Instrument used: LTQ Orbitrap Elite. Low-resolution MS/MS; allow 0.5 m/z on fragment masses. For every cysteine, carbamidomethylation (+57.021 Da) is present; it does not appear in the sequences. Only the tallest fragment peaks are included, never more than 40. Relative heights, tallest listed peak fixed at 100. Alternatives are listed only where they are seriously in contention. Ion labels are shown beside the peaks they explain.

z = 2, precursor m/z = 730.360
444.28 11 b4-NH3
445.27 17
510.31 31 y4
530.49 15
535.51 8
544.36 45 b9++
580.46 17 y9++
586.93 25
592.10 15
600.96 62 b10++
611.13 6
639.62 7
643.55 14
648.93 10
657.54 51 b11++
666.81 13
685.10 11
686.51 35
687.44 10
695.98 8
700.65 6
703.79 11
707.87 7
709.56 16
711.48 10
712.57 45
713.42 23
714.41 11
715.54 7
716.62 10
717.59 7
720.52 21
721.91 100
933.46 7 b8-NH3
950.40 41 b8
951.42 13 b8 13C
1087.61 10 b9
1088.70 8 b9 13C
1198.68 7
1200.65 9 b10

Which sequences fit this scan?
NGECFRADHLLK
Est. probability: 99%

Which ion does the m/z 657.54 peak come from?
The peak at m/z 657.54 comes from b11++, that is, the first 11 residues (NGECFRADHLL), charge 2+.

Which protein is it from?
Glycine--tRNA ligase (Gars1, Q9CZD3), residues 198 to 209.

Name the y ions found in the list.
y4 and y9.